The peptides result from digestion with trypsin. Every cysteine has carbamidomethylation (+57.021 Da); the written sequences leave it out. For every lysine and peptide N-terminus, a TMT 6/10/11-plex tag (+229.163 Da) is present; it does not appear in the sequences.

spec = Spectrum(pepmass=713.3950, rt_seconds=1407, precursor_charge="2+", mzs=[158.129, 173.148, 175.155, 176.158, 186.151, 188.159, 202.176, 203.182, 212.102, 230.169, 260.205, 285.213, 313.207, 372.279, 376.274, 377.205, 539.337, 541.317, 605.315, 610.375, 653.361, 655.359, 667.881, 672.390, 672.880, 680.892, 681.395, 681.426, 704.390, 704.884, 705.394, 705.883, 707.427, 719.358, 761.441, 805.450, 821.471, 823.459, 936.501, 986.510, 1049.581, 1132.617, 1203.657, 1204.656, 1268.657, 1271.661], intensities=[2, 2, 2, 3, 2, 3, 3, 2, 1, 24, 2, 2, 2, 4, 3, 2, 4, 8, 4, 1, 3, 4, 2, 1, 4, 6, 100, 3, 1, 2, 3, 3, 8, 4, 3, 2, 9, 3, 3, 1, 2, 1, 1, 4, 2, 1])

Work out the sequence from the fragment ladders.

The neutral mass of the precursor (m/z 713.3950, 2+) is 1424.775 Da.

y ladder, starting at 19.018 for water plus a proton, read from the C-terminus:
y1 376.274: +357.256 = K(+229.16)
y2 539.337: +163.063 = Y
y3 610.375: +71.038 = A
y4 707.427: +97.052 = P
y5 821.471: +114.044 = N
y6 936.501: +115.030 = D
y7 1049.581: +113.080 = L/I
Intact peptide (MH+) less the final y ion: 376.20 = M(+15.99) with the terminal +229.16

b-ion ladder, read starting at the N-terminus, from a single proton (1.007):
b1 377.205: +376.198 = M(+15.99) with the terminal +229.16
b3 605.315: +228.110 = a gap, perhaps D + L/I, or E + V, or M + P
b4 719.358: +114.043 = N

The spectrum is assigned to M[Oxidation]IDNPAYK, calculated mass 1424.774 Da. Telling L from I takes more than these masses.

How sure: 99%
Ion assignments: 376.274: y(1), 539.337: y(2), 610.375: y(3), 707.427: y(4), 821.471: y(5), 936.501: y(6), 1049.581: y(7), 377.205: b(1), 605.315: b(3), 719.358: b(4), 541.317: b(3)-CH4SO, 655.359: b(4)-CH4SO, 986.510: b(7)-CH4SO, 681.395: parent-CH4SO++, 704.390: parent-H2O++, 704.884: parent-NH3++, 230.169: whole tag